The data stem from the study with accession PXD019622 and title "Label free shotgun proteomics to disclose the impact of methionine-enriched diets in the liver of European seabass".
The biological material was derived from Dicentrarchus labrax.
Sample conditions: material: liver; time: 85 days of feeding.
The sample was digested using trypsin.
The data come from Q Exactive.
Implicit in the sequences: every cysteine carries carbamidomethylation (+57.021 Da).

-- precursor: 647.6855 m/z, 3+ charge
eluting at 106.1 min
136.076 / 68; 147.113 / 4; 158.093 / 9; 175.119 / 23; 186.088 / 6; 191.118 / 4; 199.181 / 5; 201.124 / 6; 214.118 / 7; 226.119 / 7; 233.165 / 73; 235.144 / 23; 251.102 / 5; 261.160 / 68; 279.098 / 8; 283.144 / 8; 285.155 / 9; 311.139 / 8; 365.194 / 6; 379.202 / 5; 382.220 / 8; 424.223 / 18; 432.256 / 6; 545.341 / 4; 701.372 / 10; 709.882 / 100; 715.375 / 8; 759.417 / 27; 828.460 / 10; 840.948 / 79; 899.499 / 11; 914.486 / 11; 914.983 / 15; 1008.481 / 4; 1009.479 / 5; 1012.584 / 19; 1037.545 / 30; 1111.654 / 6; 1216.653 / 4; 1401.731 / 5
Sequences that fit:
#1 LFYVPQRPYMTLGSLR (99%)
Mods: none
Formula: C91H141N23O22S
Calculated mass: 1940.0342 Da
Error: +0.2 ppm
Share of listed intensity explained: 80%
Bond coverage: 8 of 15
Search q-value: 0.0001
Protein: ATP-binding cassette sub-family D member 3 (abcd3a, A0A8C4HLA8)
Protein positions: 505-520
Observed mass: 1940.035 Da
Stretches of unproven order: P5-R7, P8-T11, G13-L15
What each peak is: [(136.08, "immonium Y"), (158.09, "y1-NH3"), (175.12, "y1"), (201.12, "int. SL"), (226.12, "int. PQ"), (233.17, "a2"), (261.16, "b2"), (283.14, "int. FY-CO"), (311.14, "int. FY"), (382.22, "int. PQR"), (424.22, "b3"), (432.26, "y4"), (545.34, "y5"), (701.37, "y12-NH3++"), (709.88, "y12++"), (759.42, "y13++"), (840.95, "y14++"), (914.49, "y15++"), (914.98, "y15++ M+1"), (1037.55, "y9"), (1401.73, "y12-NH3")]